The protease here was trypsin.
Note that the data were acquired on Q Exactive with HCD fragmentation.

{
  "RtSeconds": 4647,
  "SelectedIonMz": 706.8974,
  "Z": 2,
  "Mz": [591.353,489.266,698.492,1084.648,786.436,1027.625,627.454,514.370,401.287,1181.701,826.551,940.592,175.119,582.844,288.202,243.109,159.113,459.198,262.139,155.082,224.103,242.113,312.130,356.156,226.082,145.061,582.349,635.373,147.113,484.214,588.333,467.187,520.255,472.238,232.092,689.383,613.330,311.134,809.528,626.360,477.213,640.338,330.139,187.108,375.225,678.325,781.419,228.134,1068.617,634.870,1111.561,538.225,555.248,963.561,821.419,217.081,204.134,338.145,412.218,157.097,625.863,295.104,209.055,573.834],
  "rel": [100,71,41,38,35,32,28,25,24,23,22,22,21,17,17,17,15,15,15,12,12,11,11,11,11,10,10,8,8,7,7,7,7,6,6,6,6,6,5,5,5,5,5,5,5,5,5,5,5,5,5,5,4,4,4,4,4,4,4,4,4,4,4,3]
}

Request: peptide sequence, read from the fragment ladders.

Neutral precursor mass: 1411.780 Da, from m/z 706.8974 at charge 2+.

From the C-terminus, the y series, with water plus one proton (19.018) as its origin:
y1 175.119: +156.101 = R
y2 288.202: +113.083 = L/I
y3 401.287: +113.085 = L/I
y4 514.370: +113.083 = L/I
y5 627.454: +113.084 = L/I
y6 698.492: +71.038 = A
y7 826.551: +128.059 = Q
y8 940.592: +114.041 = N
y9 1027.625: +87.033 = S
y10 1084.648: +57.023 = G
y11 1181.701: +97.053 = P
Remainder from the last y ion to MH+: 231.09 = a gap that may be C + K, or C + Q (this step gives no order)

In the b series, reading runs from the N-terminus and begins at a proton (1.007):
b2 145.061: +144.054 = a gap that may be G + S (this step gives no order)
b3 232.092: +87.031 = S

Sequence with mass gaps: <144.054>SPGSNQALLLLR. Leu and Ile weigh the same, so both are written L.

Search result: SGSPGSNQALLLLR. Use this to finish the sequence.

144.054 Da is SG, whose residues add up to 144.053.
The peptide's calculated mass is 1411.778 Da.

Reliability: 0.99
Labelled peaks:
- 145.061: b2
- 155.082: PG internal
- 175.119: y1
- 224.103: GSP-18 internal
- 232.092: b3
- 242.113: GSP internal
- 243.109: NQ internal
- 288.202: y2
- 311.134: b4-18
- 312.130: SNQ-18 internal
- 330.139: SNQ internal
- 356.156: PGSN internal
- 401.287: y3
- 484.214: PGSNQ internal
- 514.370: y4
- 555.248: PGSNQA internal
- 582.349: y11-18^2
- 582.844: y11-17^2
- 591.353: y11^2
- 625.863: y12-18^2
- 626.360: y12-17^2
- 627.454: y5
- 634.870: y12^2
- 698.492: y6
- 809.528: y7-17
- 826.551: y7
- 940.592: y8
- 1027.625: y9
- 1084.648: y10
- 1181.701: y11